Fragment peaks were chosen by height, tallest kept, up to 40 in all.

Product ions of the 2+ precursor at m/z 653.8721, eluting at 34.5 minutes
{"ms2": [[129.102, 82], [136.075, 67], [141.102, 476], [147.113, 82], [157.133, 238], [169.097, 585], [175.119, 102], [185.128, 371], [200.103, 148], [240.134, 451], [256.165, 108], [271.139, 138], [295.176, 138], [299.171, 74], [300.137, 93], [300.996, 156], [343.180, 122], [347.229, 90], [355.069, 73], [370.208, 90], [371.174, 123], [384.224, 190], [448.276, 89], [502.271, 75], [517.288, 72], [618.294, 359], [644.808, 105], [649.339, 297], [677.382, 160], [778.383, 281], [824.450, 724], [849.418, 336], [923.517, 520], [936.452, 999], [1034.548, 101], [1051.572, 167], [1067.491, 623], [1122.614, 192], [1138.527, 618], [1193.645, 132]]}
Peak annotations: 147.11 [y1] | 347.23 [y2] | 448.28 [y3] | 677.38 [y5] | 824.45 [y6] | 923.52 [y7] | 1051.57 [y8] | 1122.61 [y9] | 1193.65 [y10] | 185.13 [b2] | 256.17 [b3] | 384.22 [b4] | 129.10 [y1-H2O] | 1034.55 [y8-NH3] | 517.29 [y8-H2O²⁺] | 157.13 [a2] | 271.14 [internal-AAQ] | 299.17 [internal-AQV] | 370.21 [internal-AAQV]
Possible sequences:
  IAAQVFTQTK[Lactyl]K | strong
Modified residues: lactylation on K10 | Molecular formula: C59H99N15O18 | Precursor error: +0.3 ppm | Share of listed intensity explained: 37% | Measured neutral mass: 1305.730 Da | Residues the ladder does not order: T7-Q8

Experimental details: Organism: Frankliniella sp. BIOUG14947-G11. Survey of lysine lactylation across the proteome of the western flower thrips, a vector of plant viruses. Whole thrips proteins were digested and lactylated peptides were enriched with an anti-lactyllysine antibody; there are no experimental groups. The sample: material: whole insect; extract: anti-lactyllysine immunoaffinity enrichment. The protease here was trypsin. Instrument: Q Exactive HF (fragmentation by HCD).